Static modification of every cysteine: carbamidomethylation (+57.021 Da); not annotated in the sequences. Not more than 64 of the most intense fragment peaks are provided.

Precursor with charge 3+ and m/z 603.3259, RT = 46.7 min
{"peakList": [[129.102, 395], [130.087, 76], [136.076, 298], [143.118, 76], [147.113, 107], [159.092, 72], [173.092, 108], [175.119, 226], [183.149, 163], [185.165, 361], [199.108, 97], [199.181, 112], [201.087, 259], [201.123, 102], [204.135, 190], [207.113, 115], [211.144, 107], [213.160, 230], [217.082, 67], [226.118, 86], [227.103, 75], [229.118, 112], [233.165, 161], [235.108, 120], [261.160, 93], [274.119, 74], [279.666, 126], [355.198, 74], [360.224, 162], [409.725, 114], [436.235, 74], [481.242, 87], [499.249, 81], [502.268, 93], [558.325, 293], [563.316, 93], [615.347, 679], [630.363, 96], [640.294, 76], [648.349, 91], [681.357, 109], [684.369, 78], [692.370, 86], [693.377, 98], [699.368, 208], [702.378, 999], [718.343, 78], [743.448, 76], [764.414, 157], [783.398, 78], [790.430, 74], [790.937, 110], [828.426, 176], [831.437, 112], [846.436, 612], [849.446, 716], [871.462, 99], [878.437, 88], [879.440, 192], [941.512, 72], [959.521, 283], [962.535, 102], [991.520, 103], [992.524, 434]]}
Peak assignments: 147.113 [y1+ +K]; 204.135 [y2+ +G]; 360.224 [y4+ +GV]; 558.325 [y6+ +PT]; 279.666 [y6++]; 615.347 [y7+ +G]; 702.378 [y8+ +S]; 849.446 [y9+ +F]; 962.535 [y10+ +L]; 217.082 [b2+ +TD]; 173.092 [b3++ +K]; 699.368 [b7+]; 846.436 [b8+ +F]; 959.521 [b9+ +L]; 831.437 [b17++]; 129.102 [y1-H2O+]; 130.087 [y1-NH3+]; 684.369 [y8-H2O+]; 681.357 [b7-H2O+]; 828.426 [b8-H2O+]; 941.512 [b9-H2O+]; 183.149 [int PI-CO]; 199.108 [int PT]; 207.113 [int SF-CO]; 211.144 [int PI]; 233.165 [int FL-CO]; 235.108 [int SF]; 261.160 [int FL]; 355.198 [int PIGS]; 502.268 [int PIGSF]
Suggested sequence: TDKPIGSFLFSGPTGVGK 99%
Modifications: none; Chemical formula: C83H130N20O25; Calculated mass: 1806.9516 Da; Matched intensity: 60%; Cleavages seen: 11 of 17; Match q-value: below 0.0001; Protein match: ATP-dependent Clp protease ATP-binding subunit ClpA (clpA, Q0K794); Location: 485-502; Taxon: Cupriavidus necator; Stretches of unproven order: T1-D2, P4-S7, P13-T14, G15-V16

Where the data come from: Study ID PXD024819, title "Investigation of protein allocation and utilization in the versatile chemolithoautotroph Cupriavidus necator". Taxonomy: Cupriavidus necator H16. The digesting enzyme was trypsin. Instrument: Q Exactive HF (fragmentation by HCD).